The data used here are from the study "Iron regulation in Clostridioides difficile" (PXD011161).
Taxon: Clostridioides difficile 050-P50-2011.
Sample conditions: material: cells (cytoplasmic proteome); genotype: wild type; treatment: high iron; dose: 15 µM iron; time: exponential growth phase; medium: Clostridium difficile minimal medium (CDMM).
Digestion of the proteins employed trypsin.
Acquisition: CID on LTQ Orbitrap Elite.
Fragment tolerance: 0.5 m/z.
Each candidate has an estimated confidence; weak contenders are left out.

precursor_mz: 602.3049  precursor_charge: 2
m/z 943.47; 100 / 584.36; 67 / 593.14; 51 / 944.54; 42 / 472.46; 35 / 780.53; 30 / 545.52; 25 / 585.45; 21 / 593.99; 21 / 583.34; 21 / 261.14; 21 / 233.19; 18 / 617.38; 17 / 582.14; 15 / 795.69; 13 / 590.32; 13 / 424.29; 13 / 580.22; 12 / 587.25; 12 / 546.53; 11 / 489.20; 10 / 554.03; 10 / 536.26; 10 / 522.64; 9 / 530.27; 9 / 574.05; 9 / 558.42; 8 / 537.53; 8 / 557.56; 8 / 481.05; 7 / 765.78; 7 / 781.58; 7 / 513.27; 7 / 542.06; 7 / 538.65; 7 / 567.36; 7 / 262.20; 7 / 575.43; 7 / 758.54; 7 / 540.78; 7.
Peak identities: 617.38 (y5), 780.53 (y6), 943.47 (y7), 472.46 (y7 2+), 261.14 (b2), 424.29 (b3), 587.25 (b4), 233.19 (a2), 593.14 (precursor-H2O 2+), 781.58 (y6 iso1), 944.54 (y7 iso1)
Likeliest peptide: LFYYNEQVK - good
Elemental formula: C58H82N12O16; Share of listed intensity explained: 48%; Cleavages seen: 3 of 8; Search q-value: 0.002; Measured neutral mass: 1202.595 Da; Stretches of unproven order: L1-F2, N5-K9